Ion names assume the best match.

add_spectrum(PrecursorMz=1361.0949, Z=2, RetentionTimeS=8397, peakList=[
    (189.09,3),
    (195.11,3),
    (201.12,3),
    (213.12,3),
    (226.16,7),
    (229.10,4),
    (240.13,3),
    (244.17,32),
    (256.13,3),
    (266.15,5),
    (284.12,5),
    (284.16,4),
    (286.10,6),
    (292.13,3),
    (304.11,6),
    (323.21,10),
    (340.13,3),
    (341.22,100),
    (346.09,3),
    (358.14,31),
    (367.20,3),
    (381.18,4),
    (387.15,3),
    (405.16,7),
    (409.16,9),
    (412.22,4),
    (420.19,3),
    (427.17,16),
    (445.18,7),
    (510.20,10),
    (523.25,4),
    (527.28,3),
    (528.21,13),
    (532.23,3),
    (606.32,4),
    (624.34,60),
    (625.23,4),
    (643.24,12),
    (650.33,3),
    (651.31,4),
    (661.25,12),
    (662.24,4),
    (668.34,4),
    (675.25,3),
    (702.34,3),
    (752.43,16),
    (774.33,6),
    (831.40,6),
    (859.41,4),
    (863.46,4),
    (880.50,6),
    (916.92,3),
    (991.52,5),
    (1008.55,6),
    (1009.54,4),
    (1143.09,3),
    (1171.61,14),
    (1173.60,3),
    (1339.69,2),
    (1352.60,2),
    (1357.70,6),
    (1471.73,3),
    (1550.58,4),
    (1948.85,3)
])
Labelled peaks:
y2 244.17
y3 341.22
y5 527.28
y6 624.34
y7 752.43
y8 880.50
y9 1008.55
y10 1171.61
y11 1357.70
y12 1471.73
y14++ 859.41
y15++ 916.92
b3 358.14
b4 445.18
b6 661.25
b7 774.33
b13 1550.58
y2-H2O 226.16
y3-H2O 323.21
y6-H2O 606.32
y8-NH3 863.46
y9-NH3 991.52
y11-H2O 1339.69
b3-H2O 340.13
b4-H2O 427.17
b5-H2O 528.21
b6-H2O 643.24
a2 229.10
p-NH3++ 1352.60
internal TS 189.09
internal PP 195.11
internal PGE 284.12
internal STD-H2O 286.10
internal YQ 292.13
internal STD 304.11
internal DDD 346.09
internal PGEP 381.18
internal TSTD 405.16
internal KPGE 412.22
internal YQQ 420.19
Candidate peptides:
  C[+39.9949]ITSTDIDDDMNWYQQKPGEPPK (confidence 70%)

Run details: Proteins were proteolysed with trypsin. Spectra from Q Exactive HF, fragmentation method HCD.